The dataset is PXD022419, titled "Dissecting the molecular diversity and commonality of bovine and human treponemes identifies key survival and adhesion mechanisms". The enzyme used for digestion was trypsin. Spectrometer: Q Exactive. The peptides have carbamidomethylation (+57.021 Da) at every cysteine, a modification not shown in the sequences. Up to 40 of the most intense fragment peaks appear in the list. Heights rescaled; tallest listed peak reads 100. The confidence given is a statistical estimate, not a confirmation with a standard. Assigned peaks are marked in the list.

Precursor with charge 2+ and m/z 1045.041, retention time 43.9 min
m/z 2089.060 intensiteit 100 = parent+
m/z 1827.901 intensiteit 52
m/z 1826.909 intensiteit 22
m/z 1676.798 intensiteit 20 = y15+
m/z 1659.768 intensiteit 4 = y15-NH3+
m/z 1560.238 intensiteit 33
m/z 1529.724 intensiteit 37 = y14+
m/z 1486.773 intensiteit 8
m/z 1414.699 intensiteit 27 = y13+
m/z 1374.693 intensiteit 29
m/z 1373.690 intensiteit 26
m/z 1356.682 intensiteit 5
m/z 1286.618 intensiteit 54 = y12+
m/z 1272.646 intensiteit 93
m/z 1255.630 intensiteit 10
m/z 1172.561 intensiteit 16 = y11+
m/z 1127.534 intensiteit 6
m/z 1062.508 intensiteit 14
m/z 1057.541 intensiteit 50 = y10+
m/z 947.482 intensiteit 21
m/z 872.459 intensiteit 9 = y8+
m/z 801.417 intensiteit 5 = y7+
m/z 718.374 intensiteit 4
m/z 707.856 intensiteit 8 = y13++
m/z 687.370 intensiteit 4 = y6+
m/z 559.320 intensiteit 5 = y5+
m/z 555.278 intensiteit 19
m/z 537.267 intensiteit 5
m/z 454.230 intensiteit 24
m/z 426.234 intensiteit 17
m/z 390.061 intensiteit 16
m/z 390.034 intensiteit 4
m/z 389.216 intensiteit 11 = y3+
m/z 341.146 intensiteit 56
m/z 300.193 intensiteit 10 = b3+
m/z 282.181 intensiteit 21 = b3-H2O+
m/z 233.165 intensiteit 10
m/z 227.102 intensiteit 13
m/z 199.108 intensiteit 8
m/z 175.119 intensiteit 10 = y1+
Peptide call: ISVLFDKNDGQANQAVVDR
Reliability: 99%
Modifications: none
Molecular formula: C89H145N27O31
Theoretical neutral mass: 2088.0600 Da
Matched intensity: 44%
Bonds covered: 13 of 18
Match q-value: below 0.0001
Neutral mass: 2088.067 Da
Probable second peptide in the scan: FIPENITPIDTQKDEQAK/2 at m/z 1044.04, with 718.374 y6+ | 947.482 y8+ | 1062.508 y9+ | 1272.646 y11+ | 1373.690 y12+ | 1486.773 y13+ | 1826.909 y16+